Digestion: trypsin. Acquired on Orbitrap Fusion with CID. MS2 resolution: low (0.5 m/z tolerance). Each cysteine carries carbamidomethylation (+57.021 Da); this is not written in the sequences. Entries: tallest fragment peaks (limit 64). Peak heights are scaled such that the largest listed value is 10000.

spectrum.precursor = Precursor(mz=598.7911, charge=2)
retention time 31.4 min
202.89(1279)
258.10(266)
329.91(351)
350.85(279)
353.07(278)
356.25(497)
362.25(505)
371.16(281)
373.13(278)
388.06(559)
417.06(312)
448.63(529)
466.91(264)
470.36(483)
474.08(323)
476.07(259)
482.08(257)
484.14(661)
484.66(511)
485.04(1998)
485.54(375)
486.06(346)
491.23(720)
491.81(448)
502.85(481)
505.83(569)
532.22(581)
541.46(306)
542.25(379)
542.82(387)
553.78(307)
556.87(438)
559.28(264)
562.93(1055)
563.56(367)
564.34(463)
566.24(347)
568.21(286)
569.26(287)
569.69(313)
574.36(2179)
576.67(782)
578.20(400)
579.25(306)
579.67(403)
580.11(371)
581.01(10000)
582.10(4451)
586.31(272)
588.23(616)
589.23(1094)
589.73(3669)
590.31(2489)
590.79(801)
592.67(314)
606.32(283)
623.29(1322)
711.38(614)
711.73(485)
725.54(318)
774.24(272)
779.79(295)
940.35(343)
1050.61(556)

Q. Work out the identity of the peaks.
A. 362.25 [y3], 574.36 [y5], 711.38 [y6], 505.83 [y9^2+], 373.13 [b3], 623.29 [b5], 1050.61 [b9], 589.73 [p-18^2+]

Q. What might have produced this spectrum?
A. WADLHPDSQK - 99%

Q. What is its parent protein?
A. Nuclear pore complex protein NUP58 (NUP58, Q8RWH9), residues 109 to 118 (shared; other genes: 3).

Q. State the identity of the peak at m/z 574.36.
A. You are looking at y5 at m/z 574.36, which corresponds to the last 5 residues (PDSQK), charge 1+.

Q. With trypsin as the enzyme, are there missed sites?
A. None present.